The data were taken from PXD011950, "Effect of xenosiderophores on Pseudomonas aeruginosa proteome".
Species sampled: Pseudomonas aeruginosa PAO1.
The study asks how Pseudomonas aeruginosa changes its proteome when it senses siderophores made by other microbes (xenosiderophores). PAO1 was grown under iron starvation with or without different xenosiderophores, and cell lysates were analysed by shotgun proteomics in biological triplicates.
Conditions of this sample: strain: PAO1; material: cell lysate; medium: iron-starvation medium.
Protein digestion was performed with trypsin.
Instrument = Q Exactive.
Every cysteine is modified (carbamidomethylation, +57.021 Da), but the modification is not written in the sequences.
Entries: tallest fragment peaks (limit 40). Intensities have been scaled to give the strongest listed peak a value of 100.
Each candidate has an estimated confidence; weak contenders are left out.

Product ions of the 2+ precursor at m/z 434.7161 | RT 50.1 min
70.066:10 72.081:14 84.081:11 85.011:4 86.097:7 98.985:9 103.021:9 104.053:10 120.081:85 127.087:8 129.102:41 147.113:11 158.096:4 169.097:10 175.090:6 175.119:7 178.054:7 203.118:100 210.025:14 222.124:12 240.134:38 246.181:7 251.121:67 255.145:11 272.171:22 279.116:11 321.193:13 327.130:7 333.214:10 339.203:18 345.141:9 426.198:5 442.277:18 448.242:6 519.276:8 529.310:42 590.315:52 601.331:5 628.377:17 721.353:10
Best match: FMAADSVK
Estimated probability: 0.99
Monoisotopic mass: 867.4160 Da | Share of listed intensity explained: 47% | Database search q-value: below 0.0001 | Protein match: Sodium/proline symporter (putP, Q9I5F5)
Fragment assignments: [(147.113, "y1"), (246.181, "y2"), (333.214, "y3"), (448.242, "y4"), (519.276, "y5"), (590.315, "y6"), (721.353, "y7"), (279.116, "b2"), (129.102, "y1-H2O"), (251.121, "a2"), (426.198, "p-NH3(2+)"), (345.141, "AADS internal"), (72.081, "immonium V"), (84.081, "immonium K-NH3"), (104.053, "immonium M"), (120.081, "immonium F")]